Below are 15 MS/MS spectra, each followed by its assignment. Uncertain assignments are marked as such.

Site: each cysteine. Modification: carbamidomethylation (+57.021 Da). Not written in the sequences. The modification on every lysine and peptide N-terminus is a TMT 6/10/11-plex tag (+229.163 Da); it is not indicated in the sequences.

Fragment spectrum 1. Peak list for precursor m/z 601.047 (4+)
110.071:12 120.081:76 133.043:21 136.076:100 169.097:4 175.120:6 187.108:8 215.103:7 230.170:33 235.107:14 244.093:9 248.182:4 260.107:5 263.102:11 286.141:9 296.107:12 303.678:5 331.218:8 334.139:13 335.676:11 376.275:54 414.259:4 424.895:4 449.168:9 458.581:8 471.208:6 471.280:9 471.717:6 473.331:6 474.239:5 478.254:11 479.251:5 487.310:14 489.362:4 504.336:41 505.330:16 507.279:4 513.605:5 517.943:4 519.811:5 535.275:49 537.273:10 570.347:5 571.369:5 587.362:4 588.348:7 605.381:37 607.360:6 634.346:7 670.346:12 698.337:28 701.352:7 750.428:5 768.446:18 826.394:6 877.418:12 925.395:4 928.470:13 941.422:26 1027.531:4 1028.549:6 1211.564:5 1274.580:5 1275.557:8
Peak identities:
imm. Y 136.08
imm. F 120.08
y1 376.28
b3 535.28
y2 504.34
y3 605.38
whole tag 230.17
b4 698.34
b6 941.42
imm. C(cam) 133.04
y4 768.45
y2-NH3 487.31
internal-DF-CO 235.11
internal-DFA 334.14
y5 928.47
a4 670.35
b2 478.25
internal-DF 263.10
internal-QD 244.09
internal-ADV 286.14
internal-DFAD 449.17
b3-CH4SO 471.28
internal-DV-CO 187.11
b1 331.22
y3-NH3 588.35
internal-DV 215.10
b5 826.39
y4-H2O 750.43
internal-VC 260.11
a3 507.28
y3-H2O 587.36
y6 1027.53
Sequences that fit: {"TM(ox)GYQDFADVVCYTQK selected as M+1": "99%"}
Share of listed intensity explained: 76%; Order not shown by the fragments: F7-V10

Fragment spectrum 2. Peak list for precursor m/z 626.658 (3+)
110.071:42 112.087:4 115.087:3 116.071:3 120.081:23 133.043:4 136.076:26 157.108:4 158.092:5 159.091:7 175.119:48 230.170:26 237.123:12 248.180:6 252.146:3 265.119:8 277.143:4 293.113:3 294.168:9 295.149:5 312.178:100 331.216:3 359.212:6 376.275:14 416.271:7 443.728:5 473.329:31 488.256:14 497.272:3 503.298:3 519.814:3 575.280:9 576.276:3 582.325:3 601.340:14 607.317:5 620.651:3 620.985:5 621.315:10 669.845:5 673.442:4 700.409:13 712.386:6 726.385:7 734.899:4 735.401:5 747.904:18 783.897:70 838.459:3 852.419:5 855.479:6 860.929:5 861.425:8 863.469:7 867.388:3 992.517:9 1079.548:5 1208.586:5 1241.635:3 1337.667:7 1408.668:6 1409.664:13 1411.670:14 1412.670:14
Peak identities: -
Sequences that fit: no confident match

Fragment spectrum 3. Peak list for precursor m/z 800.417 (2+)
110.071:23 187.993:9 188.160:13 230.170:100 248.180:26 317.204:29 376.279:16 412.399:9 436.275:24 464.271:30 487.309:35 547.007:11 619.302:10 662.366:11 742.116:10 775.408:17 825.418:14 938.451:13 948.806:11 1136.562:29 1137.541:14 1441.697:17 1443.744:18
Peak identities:
whole tag 230.17
y2 487.31
b2 464.27
b1 317.20
y7 1136.56
a2 436.28
y4 775.41
y1 376.28
b5 825.42
y5 938.45
b4 662.37
Sequences that fit: {"SFPTYCQQ(-nh3)K": "55%", "SFPTYCQ(-nh3)QK": "20%", "something else": "25%"}
Positional isomers that this scan does not fully resolve.

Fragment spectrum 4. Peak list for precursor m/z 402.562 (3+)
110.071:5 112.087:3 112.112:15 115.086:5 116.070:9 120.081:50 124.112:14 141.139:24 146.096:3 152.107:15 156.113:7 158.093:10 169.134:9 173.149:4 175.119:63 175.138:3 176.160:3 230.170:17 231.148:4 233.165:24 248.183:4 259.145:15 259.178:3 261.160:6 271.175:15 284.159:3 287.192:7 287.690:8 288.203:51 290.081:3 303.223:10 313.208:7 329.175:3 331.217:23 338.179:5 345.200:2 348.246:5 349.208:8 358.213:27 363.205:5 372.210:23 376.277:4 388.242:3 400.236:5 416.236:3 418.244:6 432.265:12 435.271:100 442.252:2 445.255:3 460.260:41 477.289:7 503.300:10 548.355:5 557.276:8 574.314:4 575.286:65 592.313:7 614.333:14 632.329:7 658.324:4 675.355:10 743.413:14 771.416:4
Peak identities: -
Sequences that fit: unidentified

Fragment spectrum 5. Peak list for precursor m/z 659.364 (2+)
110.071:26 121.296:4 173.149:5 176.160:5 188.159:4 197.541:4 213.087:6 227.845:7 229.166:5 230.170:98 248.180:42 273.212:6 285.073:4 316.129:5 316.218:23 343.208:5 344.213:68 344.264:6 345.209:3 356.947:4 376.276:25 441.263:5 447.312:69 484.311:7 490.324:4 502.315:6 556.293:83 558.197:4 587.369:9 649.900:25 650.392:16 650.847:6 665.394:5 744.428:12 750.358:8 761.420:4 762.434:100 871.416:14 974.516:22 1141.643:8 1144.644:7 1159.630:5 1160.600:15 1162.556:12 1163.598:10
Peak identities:
y4 762.43
whole tag 230.17
b3 556.29
y2 447.31
b1 344.21
y1 376.28
a1 316.22
y6 974.52
b5 871.42
y4-H2O 744.43
internal-PD 213.09
prec-NH3 2+ 650.85
internal-PW(diox) 316.13
b2 441.26
Sequences that fit: {"NPDPW(diox)AK": "90%"}
Share of listed intensity explained: 66%; Order not shown by the fragments: P4-W5

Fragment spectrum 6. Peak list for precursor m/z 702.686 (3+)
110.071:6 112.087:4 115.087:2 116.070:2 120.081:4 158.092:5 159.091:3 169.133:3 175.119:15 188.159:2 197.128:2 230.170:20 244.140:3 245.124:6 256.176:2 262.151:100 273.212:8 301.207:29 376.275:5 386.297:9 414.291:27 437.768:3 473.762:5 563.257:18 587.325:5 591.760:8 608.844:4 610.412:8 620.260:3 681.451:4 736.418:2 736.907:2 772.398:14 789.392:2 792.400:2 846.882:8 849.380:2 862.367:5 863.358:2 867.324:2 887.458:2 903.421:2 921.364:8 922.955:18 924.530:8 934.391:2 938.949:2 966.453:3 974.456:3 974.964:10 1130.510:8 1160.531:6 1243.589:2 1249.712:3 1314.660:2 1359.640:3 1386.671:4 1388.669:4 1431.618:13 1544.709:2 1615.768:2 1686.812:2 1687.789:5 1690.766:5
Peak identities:
y2 262.15
b1 301.21
b2 414.29
whole tag 230.17
y4 563.26
y1 175.12
a2 386.30
b4 610.41
y15 2+ 846.88
a1 273.21
y2-NH3 245.12
y10 1160.53
y1-NH3 158.09
y7 862.37
b5 681.45
imm. R-NH3 112.09
internal-PV-CO 169.13
imm. W 159.09
y2-H2O 244.14
y16 2+ 903.42
internal-PV 197.13
Sequences that fit: {"AIPVAQDLNAPSDWDSR plus a sodium ion in place of a proton (+21.982 Da), site not determined": "90%"}

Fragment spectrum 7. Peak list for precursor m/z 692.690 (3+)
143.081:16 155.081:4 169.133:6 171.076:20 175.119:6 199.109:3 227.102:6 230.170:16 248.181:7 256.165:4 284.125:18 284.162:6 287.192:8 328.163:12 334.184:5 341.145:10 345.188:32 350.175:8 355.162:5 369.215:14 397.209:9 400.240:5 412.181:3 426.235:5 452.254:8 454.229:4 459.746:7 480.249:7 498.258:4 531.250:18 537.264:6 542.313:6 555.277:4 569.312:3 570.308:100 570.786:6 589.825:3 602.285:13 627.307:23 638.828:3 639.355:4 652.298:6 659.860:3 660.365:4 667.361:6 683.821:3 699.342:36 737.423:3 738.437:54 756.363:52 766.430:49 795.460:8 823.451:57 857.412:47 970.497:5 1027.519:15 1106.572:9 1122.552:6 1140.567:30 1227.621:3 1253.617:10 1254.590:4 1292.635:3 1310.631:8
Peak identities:
b4 570.31
b7 823.45
a6 738.44
y8 756.36
b6 766.43
y9 857.41
y7 699.34
y3 345.19
y12 1140.57
y13 2+ 627.31
internal-P(ox)G 171.08
internal-P(ox)P(ox)G 284.13
y5 531.25
internal-P(ox)G-CO 143.08
whole tag 230.17
y11 1027.52
internal-LTGP 369.22
y6 602.29
y3-NH3 328.16
y13 1253.62
internal-GP(ox)P(ox)G 341.15
b10 1106.57
internal-P(ox)P(ox)GL 397.21
y14 1310.63
b1 287.19
a7 795.46
y7 2+ 350.18
internal-P(ox)P(ox)GPV 480.25
internal-P(ox)P(ox)GPVG 537.26
internal-P(ox)P(ox) 227.10
a4 542.31
b5 667.36
y12 2+ 570.79
internal-P(ox)GL 284.16
y1 175.12
y12-H2O 1122.55
b2 400.24
y10 970.50
internal-PAGE 355.16
internal-GP 155.08
internal-P(ox)P(ox)GLT 498.26
internal-P(ox)P(ox)GLTG 555.28
internal-P(ox)P(ox)-CO 199.11
y14-H2O 1292.64
Sequences that fit: {"GP(ox)P(ox)GPVGP(ox)P(ox)GLTGPAGEP(ox)GR": "75%", "something else": "25%"}

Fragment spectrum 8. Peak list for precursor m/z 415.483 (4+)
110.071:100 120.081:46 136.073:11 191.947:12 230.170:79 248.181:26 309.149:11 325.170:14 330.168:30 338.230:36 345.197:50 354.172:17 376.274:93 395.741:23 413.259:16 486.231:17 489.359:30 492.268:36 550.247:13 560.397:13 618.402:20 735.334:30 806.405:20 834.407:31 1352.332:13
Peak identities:
imm. H 110.07
y1 376.27
whole tag 230.17
b1 345.20
imm. F 120.08
b2 492.27
b5 834.41
y2 489.36
b4 735.33
a5 806.41
b6 2+ 486.23
y5 2+ 413.26
y3 560.40
Sequences that fit: {"DFT(-h2o)CVHQALK": "90%"}
Share of listed intensity explained: 71%; Order not shown by the fragments: T3-C4

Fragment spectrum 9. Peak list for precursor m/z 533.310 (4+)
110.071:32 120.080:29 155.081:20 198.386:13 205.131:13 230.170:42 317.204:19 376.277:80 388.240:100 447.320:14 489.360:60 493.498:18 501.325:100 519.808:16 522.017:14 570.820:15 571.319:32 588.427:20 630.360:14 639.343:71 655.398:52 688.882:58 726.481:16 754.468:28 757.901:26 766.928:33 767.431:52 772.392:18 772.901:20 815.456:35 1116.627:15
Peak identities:
b3 501.33
b2 388.24
y1 376.28
y8 2+ 639.34
y2 489.36
y9 2+ 688.88
b5 655.40
y11 2+ iso1 767.43
whole tag 230.17
y12 2+ 815.46
y11 2+ 766.93
imm. H 110.07
b6 754.47
y3 588.43
internal-PG 155.08
b1 317.20
y7 2+ 570.82
Sequences that fit: {"SALPGVVHCLQEVLK, carrying a sodium ion in place of a proton (+21.982 Da) at an undetermined site": "90%"}

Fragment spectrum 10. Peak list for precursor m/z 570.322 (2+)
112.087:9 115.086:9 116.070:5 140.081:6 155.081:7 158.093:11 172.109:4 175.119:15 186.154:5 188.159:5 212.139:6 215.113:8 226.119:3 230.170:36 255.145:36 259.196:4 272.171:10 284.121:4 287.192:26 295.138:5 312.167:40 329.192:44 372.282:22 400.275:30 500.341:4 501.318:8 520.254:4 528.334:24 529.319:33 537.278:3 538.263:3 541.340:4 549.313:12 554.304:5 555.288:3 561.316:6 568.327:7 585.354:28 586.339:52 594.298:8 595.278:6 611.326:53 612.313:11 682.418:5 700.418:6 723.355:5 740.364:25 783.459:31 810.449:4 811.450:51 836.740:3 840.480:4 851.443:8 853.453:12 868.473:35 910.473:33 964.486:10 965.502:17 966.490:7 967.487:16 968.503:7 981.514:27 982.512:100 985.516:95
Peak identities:
b6 811.45
y3 329.19
y3-NH3 312.17
whole tag 230.17
y2-NH3 255.15
b7 868.47
a6 783.46
b2 400.28
b4 585.35
b1 287.19
y7 740.36
b3 528.33
a2 372.28
y1 175.12
y8 853.45
y1-NH3 158.09
y6 612.31
y2 272.17
imm. R-NH3 112.09
b7-NH3 851.44
internal-GP 155.08
b4-NH3 568.33
prec-H2O 2+ 561.32
y6-NH3 595.28
a7 840.48
a3 500.34
a1 259.20
y5 555.29
y5-NH3 538.26
Sequences that fit: {"GIQGPQ(deam)GPR": "55%", "GIQ(deam)GPQGPR": "40%"}
Positional isomers that this scan does not fully resolve.

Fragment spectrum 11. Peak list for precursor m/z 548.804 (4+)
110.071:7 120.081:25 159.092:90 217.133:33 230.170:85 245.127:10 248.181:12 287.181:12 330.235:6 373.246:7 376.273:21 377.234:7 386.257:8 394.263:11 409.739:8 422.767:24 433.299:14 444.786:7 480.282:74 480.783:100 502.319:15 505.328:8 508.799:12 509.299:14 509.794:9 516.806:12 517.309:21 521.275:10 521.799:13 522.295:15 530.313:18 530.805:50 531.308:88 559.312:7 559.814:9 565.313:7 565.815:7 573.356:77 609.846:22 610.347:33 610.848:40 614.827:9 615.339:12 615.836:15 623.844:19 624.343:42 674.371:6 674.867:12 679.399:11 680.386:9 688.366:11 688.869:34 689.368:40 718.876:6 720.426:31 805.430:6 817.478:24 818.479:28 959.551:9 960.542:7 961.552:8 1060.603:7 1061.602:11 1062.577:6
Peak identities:
imm. W 159.09
whole tag 230.17
y4 573.36
b5 2+ 480.28
b6 2+ 530.81
y5 720.43
imm. F 120.08
b4 2+ 422.77
y6 817.48
y1 376.27
b7 2+ 623.84
y3 502.32
b7-NH3 2+ iso1 615.84
b6-NH3 2+ 522.30
y2 433.30
b6-H2O 2+ 521.80
y4 2+ 287.18
b7-NH3 2+ 615.34
b8 2+ 688.37
b5 959.55
b6 1060.60
Sequences that fit: {"KAADDTWEPFAS(-h2o)GK": "90%"}
Share of listed intensity explained: 46%; Order not shown by the fragments: K1-D4

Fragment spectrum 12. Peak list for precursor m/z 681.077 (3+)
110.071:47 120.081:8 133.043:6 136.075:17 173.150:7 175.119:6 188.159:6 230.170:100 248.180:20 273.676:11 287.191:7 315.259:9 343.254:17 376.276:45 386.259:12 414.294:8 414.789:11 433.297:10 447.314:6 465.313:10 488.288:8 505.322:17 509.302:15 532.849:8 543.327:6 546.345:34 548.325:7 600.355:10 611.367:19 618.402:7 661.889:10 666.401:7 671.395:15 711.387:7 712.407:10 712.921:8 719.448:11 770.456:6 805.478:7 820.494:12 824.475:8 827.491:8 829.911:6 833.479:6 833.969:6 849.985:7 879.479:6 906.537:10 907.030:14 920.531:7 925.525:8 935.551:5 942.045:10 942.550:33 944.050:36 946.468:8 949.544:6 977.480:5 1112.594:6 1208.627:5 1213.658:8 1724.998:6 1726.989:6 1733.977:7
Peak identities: -
Sequences that fit: unidentified

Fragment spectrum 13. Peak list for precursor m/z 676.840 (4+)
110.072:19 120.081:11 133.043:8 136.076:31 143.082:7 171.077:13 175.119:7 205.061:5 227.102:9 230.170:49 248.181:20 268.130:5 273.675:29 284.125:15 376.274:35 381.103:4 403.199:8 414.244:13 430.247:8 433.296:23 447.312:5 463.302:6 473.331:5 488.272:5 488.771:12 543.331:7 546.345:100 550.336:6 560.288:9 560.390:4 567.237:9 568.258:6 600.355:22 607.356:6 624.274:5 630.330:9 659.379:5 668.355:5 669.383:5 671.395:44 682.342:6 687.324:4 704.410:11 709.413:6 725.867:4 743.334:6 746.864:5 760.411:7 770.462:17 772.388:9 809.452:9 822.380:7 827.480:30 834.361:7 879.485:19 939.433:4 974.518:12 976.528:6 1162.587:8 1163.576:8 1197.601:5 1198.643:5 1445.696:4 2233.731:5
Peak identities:
y3 546.35
whole tag 230.17
b5 671.40
y1 376.27
imm. Y 136.08
b7 827.48
y3 2+ 273.68
y2 433.30
b4 600.36
y6 879.49
b6 770.46
internal-GP(ox)P(ox) 284.13
internal-GP(ox) 171.08
b8 974.52
y7 2+ 488.77
internal-P(ox)P(ox)GP(ox)P(ox)G 567.24
internal-P(ox)P(ox) 227.10
y10 2+ 630.33
b2 430.25
b10 1162.59
b3 543.33
internal-GP(ox)-CO 143.08
y7 976.53
y4 709.41
internal-P(ox)GP 268.13
y16 2+ 939.43
b13 1445.70
Sequences that fit: {"EALGAVGM(ox)MGP(ox)P(ox)GP(ox)P(ox)GPP(ox)GYP(ox)GK": "50%", "EALGAVGM(ox)M(ox)GPP(ox)GP(ox)P(ox)GPP(ox)GYP(ox)GK": "20%", "something else": "30%"}
Positional isomers that this scan does not fully resolve.

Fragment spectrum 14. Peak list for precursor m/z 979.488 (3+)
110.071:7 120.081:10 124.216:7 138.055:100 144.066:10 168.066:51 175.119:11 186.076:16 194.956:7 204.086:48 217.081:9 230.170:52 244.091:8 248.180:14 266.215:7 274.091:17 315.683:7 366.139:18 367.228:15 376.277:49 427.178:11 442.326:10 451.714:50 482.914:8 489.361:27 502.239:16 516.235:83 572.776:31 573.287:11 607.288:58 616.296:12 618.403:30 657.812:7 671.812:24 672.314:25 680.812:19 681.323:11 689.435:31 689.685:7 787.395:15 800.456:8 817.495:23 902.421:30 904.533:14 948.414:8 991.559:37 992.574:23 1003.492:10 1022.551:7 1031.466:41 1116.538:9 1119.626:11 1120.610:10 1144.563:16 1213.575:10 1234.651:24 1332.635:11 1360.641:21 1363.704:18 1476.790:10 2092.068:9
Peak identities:
b7 2+ 516.24
b9-H2O 2+ 607.29
whole tag 230.17
b6 2+ 451.71
y1 376.28
b7 1031.47
y7 991.56
b8 2+ 572.78
y4 689.44
y3 618.40
b6 902.42
y2 489.36
b10-H2O 2+ iso1 672.31
b10-H2O 2+ 671.81
y9 1234.65
y5 817.50
b10 1360.64
b10 2+ 680.81
y10 1363.70
b8 1144.56
b5 787.40
b1 367.23
y6 904.53
b9 2+ 616.30
y8 1119.63
a10 1332.64
b9-H2O 1213.58
y11 1476.79
imm. F 120.08
internal-SE 217.08
internal-N(deam)Q 244.09
imm. H 110.07
Sequences that fit: {"HSGFEDELSEVLEN(deam)QSSQAELK selected as M+1": "70%", "HSGFEDELSEVLENQ(deam)SSQAELK selected as M+1": "20%"}

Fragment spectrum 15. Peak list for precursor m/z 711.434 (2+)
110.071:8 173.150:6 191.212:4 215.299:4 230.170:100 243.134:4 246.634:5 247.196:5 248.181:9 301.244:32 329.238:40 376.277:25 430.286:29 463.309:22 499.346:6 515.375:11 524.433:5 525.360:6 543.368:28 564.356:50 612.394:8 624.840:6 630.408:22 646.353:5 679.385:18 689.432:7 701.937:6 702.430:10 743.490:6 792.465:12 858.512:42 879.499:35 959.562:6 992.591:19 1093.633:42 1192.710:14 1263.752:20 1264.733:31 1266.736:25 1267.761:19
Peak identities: -
Sequences that fit: no reliable match

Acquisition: The sample derives from Homo sapiens. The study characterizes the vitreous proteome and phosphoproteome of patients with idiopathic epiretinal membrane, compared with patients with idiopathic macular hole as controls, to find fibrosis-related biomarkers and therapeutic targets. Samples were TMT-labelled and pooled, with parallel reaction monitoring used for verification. The sample: material: vitreous humor. Proteins were proteolysed with trypsin. How were the spectra acquired? On Orbitrap Exploris 480, using HCD.